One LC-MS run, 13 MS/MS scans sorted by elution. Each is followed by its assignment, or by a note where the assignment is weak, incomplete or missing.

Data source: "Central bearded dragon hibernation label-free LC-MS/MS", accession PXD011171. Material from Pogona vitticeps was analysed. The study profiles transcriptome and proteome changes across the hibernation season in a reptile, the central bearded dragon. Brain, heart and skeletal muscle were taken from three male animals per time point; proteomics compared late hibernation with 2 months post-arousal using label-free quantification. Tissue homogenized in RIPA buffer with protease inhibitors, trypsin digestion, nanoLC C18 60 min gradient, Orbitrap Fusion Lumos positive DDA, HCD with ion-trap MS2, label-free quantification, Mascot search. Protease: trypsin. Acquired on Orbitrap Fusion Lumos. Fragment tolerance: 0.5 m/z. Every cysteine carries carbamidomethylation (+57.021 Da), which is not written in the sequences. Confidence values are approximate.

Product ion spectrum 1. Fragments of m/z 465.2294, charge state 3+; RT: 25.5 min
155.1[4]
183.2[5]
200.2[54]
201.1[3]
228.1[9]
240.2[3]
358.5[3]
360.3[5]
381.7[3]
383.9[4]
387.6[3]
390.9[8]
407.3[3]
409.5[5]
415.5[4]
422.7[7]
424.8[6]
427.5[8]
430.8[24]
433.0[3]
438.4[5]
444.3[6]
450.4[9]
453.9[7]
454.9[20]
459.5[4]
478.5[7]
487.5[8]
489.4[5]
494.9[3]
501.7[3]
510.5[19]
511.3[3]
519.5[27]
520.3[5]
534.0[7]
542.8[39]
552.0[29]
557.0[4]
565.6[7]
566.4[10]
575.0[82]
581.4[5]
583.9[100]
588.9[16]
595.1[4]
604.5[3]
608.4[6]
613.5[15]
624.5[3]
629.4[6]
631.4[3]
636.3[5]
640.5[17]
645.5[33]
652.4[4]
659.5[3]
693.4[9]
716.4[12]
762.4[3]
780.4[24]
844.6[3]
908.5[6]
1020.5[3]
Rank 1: NIEEKSGM(ox)EGRK
Confidence: 99%
Ion assignments:
360.3  y3
489.4  y4
636.3  y5
693.4  y6
780.4  y7
390.9  y7²⁺
908.5  y8
454.9  y8²⁺
519.5  y9²⁺
583.9  y10²⁺
640.5  y11²⁺
228.1  b2
624.5  b11²⁺
510.5  y9-H2O²⁺
575.0  y10-H2O²⁺
200.2  a2

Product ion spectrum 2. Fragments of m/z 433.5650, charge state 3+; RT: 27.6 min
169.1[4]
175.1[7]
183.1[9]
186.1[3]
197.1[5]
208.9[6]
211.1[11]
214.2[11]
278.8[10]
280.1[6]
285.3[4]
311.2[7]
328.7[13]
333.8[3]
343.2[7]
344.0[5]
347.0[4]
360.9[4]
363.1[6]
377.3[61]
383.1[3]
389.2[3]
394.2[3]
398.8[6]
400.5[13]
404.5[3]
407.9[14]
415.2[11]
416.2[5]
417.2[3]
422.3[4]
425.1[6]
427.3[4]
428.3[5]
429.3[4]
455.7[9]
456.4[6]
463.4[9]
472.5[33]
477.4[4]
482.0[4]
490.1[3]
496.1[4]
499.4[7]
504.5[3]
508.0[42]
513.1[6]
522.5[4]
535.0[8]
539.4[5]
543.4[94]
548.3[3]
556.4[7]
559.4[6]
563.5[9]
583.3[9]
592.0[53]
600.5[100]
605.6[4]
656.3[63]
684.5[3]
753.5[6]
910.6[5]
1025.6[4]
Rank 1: VNAAEEEPKRR
Confidence: 99%
Ion assignments:
175.1  y1
556.4  y4
278.8  y4²⁺
407.9  y6²⁺
472.5  y7²⁺
508.0  y8²⁺
543.4  y9²⁺
600.5  y10²⁺
400.5  y10³⁺
214.2  b2
285.3  b3
463.4  y7-H2O²⁺
197.1  b2-NH3
186.1  a2

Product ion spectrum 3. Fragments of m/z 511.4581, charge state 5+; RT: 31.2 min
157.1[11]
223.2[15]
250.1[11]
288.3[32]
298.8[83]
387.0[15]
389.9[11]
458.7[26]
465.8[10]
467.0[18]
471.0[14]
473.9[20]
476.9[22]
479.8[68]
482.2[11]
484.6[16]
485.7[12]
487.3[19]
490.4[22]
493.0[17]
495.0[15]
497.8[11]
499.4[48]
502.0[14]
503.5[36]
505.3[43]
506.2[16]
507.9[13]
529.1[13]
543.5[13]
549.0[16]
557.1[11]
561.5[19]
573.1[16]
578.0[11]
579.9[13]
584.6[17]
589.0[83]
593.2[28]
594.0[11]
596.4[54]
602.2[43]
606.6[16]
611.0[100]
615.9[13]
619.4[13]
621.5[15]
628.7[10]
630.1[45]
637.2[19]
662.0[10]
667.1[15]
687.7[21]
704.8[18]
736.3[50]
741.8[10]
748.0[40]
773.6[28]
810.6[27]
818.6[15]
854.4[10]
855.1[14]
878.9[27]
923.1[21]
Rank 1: LAQEEEQKKHCSSPPAHPPGVAR
Confidence: 90%
Ion assignments:
499.4  y5
596.4  y6
298.8  y6²⁺
543.5  y11²⁺
667.1  y13²⁺
748.0  y20³⁺

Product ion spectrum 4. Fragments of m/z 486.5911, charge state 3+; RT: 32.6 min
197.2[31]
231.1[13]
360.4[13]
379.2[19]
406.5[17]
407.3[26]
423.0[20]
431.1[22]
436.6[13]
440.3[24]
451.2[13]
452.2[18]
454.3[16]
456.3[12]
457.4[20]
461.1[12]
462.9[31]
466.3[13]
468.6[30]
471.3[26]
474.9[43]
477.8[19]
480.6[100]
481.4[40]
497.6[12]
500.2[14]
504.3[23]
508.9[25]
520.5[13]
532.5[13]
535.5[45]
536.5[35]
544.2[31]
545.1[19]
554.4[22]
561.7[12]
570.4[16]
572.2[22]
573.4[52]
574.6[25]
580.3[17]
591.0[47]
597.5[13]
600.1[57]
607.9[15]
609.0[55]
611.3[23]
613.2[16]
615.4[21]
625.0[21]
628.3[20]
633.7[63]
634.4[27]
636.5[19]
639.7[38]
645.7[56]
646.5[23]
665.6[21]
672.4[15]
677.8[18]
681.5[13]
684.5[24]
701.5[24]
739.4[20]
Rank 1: QLEEEQQGLQKK
Confidence: 99%
Ion assignments:
573.4  y5
701.5  y6
544.2  y9²⁺
609.0  y10²⁺
665.6  y11²⁺
500.2  b4
379.2  b6²⁺
611.3  b5-H2O
462.9  b8-H2O²⁺
480.6  parent-H2O³⁺
574.6  y5 isotope

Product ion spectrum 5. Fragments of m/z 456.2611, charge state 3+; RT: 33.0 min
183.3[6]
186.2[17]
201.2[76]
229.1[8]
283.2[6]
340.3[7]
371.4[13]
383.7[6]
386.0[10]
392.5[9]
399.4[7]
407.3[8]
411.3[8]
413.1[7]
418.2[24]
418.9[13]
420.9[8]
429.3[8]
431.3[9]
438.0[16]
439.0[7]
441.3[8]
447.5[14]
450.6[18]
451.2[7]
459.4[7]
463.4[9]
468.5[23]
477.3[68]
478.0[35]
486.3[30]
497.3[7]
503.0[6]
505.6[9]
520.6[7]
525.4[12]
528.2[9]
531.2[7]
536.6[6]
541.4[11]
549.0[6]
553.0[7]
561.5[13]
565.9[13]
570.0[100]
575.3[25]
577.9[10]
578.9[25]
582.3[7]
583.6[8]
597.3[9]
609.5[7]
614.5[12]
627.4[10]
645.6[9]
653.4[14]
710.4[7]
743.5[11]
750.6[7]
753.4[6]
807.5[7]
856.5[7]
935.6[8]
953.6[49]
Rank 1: DIGKPLEKGPKGQ
Confidence: 99%
Ion assignments:
429.3  y4
486.3  y5
614.5  y6
743.5  y7
856.5  y8
953.6  y9
477.3  y9²⁺
541.4  y10²⁺
570.0  y11²⁺
418.2  y12³⁺
229.1  b2
753.4  b7
441.3  b8²⁺
582.3  b11²⁺
186.2  y2-H2O
411.3  y4-H2O
201.2  a2
468.5  y9-H2O²⁺ or y5-H2O
450.6  parent-H2O³⁺

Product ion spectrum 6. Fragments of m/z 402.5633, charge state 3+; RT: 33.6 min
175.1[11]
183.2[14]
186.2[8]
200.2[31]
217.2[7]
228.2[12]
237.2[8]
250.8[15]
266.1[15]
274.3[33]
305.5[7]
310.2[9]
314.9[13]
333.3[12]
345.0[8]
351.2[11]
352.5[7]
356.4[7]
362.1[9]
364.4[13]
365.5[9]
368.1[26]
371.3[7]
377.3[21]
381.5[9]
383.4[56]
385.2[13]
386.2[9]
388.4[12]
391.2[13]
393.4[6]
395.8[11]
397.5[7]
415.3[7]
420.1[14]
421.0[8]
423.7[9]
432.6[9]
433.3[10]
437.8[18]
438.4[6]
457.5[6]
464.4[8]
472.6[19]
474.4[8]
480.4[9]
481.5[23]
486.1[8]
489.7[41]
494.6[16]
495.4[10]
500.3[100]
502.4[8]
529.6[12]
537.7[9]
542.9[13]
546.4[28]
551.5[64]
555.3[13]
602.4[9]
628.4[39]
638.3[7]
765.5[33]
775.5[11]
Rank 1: NLNVHKPEVR
Confidence: 99%
Ion assignments:
175.1  y1
274.3  y2
500.3  y4
628.4  y5
314.9  y5²⁺
765.5  y6
383.4  y6²⁺
489.7  y8²⁺
546.4  y9²⁺
228.2  b2
385.2  y3-H2O
393.4  b7-H2O²⁺
200.2  a2

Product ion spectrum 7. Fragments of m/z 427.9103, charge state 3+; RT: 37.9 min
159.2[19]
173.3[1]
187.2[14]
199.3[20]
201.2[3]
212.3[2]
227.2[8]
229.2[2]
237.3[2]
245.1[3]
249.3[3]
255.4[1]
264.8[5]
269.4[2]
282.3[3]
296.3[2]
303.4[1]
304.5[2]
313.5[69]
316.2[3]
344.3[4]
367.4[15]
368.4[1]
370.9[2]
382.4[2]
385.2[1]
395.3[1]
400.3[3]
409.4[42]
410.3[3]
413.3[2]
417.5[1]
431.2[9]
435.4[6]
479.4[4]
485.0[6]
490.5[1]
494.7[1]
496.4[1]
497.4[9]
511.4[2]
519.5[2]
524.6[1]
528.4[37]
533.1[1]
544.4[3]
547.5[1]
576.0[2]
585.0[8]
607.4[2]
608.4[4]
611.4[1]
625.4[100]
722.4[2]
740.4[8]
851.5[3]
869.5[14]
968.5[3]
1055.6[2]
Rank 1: ILSVEDPPQRK
Confidence: 99%
Ion assignments:
431.2  y3
264.8  y4²⁺
625.4  y5
313.5  y5²⁺
740.4  y6
370.9  y6²⁺
869.5  y7
435.4  y7²⁺
968.5  y8
485.0  y8²⁺
1055.6  y9
585.0  y10²⁺
227.2  b2
851.5  b8
608.4  y5-NH3
576.0  y10-H2O²⁺
199.3  a2
528.4  y4 or y9²⁺

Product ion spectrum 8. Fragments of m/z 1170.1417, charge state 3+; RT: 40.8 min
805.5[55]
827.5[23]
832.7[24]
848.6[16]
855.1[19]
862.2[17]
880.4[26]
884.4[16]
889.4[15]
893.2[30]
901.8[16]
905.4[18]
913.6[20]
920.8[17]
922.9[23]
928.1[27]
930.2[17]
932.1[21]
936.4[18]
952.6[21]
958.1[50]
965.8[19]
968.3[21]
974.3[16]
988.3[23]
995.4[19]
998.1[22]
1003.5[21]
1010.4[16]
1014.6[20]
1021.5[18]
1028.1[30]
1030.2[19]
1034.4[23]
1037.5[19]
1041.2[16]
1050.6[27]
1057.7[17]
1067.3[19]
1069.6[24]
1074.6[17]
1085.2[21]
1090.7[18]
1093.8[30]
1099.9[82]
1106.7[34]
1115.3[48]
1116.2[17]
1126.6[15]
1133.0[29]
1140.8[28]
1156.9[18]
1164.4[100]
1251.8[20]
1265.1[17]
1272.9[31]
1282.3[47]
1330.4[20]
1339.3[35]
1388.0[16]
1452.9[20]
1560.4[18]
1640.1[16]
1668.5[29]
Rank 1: LVCNTEDDCGDLSDEAECENERPPPCRDR
Confidence: 60%
Other candidates: other, 40%
Ion assignments:
958.1  y15²⁺
1115.3  y18²⁺
1339.3  y22²⁺
1099.9  y27³⁺
862.2  b15²⁺
880.4  y7-NH3
893.2  y14²⁺ or y22³⁺
1106.7  b19²⁺ or y18-H2O²⁺

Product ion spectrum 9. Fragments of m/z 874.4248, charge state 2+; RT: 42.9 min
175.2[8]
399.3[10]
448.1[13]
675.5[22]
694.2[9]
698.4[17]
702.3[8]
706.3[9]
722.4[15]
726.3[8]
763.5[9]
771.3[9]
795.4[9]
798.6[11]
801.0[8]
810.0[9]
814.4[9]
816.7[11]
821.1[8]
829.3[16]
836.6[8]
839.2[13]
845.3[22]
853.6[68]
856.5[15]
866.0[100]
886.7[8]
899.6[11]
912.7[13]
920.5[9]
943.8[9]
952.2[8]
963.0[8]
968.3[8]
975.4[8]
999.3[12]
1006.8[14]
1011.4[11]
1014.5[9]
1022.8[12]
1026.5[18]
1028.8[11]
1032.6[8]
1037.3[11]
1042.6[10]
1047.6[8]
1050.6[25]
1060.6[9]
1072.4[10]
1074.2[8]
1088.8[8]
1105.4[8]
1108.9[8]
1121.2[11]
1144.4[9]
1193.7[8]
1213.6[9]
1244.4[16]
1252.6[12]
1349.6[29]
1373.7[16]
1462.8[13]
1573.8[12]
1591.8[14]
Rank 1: RELPPEQAEYCISR
Confidence: 99%
Ion assignments:
175.2  y1
698.4  y5
1026.5  y8
1252.6  y10
1349.6  y11
675.5  y11²⁺
1462.8  y12
1591.8  y13
399.3  b3
722.4  b6
1050.6  b9
1213.6  b10
1373.7  b11
1573.8  b13
1032.6  b9-H2O

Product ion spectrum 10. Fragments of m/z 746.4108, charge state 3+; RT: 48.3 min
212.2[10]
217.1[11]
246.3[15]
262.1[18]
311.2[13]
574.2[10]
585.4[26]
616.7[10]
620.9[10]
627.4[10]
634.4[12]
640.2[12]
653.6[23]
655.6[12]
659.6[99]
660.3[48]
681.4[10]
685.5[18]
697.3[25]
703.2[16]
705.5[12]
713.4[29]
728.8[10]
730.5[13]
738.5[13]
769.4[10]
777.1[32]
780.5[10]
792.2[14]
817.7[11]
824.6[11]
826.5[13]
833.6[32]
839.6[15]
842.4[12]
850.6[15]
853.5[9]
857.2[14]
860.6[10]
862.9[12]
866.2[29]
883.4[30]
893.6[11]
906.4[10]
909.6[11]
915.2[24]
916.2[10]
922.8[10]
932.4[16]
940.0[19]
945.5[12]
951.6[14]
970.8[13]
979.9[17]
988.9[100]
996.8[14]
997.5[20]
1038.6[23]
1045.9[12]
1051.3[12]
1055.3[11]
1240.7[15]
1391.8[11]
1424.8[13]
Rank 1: FNPNVLKDSALSTHKPIEVK
Confidence: 99%
Ion assignments:
246.3  y2
585.4  y5
850.6  y7
951.6  y8
1038.6  y9
655.6  y12²⁺
1424.8  y13
777.1  y14²⁺
833.6  y15²⁺
883.4  y16²⁺
940.0  y17²⁺
988.9  y18²⁺
659.6  y18³⁺
262.1  b2
996.8  b18²⁺
824.6  y15-H2O²⁺
997.5  b9-H2O
685.5  b13-H2O²⁺ or b6
713.4  y6 or y13²⁺
1045.9  y19²⁺ or b19²⁺

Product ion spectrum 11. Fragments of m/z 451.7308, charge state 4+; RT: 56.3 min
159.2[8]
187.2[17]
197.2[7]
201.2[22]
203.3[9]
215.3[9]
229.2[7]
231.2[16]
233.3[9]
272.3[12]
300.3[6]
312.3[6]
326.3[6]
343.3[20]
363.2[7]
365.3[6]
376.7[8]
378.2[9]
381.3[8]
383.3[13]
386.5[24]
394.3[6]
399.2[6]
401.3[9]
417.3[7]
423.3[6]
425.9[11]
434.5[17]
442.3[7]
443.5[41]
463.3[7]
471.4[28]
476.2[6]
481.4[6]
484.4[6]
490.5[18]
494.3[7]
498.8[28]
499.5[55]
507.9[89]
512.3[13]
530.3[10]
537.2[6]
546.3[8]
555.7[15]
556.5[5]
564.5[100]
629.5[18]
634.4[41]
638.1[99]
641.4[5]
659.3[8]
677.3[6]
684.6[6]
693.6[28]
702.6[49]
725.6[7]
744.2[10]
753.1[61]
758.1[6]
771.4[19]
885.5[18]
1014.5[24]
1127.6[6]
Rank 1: ADLTEFIENHYKAPR
Confidence: 99%
Ion assignments:
272.3  y2
343.3  y3
471.4  y4
634.4  y5
771.4  y6
386.5  y6²⁺
885.5  y7
443.5  y7²⁺
1014.5  y8
507.9  y8²⁺
1127.6  y9
564.5  y9²⁺
376.7  y9³⁺
638.1  y10²⁺
425.9  y10³⁺
702.6  y11²⁺
753.1  y12²⁺
187.2  b2
300.3  b3
401.3  b4
201.2  b4²⁺
530.3  b5
677.3  b6
326.3  y3-NH3
498.8  y8-H2O²⁺
693.6  y11-H2O²⁺
383.3  b4-H2O
512.3  b5-H2O
659.3  b6-H2O
758.1  b13-H2O²⁺
159.2  a2

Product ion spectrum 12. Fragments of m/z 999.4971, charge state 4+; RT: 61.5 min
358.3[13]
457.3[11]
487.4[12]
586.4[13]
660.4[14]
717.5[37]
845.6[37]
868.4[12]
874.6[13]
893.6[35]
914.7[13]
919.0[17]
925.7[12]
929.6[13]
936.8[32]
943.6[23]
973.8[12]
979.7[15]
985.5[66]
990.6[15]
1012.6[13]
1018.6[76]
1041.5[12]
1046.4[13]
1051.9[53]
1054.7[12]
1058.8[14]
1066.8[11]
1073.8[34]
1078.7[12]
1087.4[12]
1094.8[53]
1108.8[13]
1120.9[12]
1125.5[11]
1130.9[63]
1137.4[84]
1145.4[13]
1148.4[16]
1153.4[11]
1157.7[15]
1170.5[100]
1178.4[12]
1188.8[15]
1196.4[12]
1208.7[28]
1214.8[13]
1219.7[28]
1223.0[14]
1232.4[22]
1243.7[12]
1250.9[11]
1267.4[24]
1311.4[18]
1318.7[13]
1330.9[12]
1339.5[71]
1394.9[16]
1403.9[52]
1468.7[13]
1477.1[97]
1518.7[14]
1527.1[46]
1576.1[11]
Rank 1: GSTQIVEEVVFEGSASDLPSRNSSEAVFQVKGPAETSR
Confidence: 99%
Ion assignments:
660.4  y6
717.5  y7
845.6  y8
1219.7  y11
1073.8  y20²⁺
1130.9  y21²⁺
1267.4  y24²⁺
874.6  y25³⁺
893.6  y26³⁺
1403.9  y27²⁺
1477.1  y28²⁺
985.5  y28³⁺
1527.1  y29²⁺
1018.6  y29³⁺
1137.4  y32³⁺
1170.5  y33³⁺
1250.9  y35³⁺
487.4  b5
586.4  b6
943.6  b9
973.8  b19²⁺
1576.1  b30²⁺
1054.7  y10-H2O
1318.7  b12 or y12
1339.5  y26²⁺ or b26²⁺
1518.7  y14 or y29-NH3²⁺

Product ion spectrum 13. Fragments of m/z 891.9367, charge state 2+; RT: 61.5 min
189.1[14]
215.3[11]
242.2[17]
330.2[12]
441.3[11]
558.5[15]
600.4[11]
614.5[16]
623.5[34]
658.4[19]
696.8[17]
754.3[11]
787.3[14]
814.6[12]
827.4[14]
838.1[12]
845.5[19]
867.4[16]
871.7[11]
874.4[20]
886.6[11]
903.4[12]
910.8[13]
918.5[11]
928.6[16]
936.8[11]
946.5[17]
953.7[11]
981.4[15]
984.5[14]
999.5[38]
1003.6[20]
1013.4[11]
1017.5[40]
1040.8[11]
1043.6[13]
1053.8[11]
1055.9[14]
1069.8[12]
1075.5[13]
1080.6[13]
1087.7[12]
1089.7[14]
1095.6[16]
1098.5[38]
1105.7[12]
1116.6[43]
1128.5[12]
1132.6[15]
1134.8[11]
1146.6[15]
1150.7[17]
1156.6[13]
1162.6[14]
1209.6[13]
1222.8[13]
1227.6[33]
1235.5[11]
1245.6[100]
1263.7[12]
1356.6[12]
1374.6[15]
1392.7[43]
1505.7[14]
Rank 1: ELTDEKETAVEFLSTA
Confidence: 99%
Ion assignments:
845.5  b7
946.5  b8
1017.5  b9
1116.6  b10
1245.6  b11
623.5  b11²⁺
1392.7  b12
696.8  b12²⁺
1505.7  b13
441.3  b4-H2O
827.4  b7-H2O
999.5  b9-H2O
1098.5  b10-H2O
1227.6  b11-H2O
1374.6  b12-H2O
215.3  a2
918.5  a8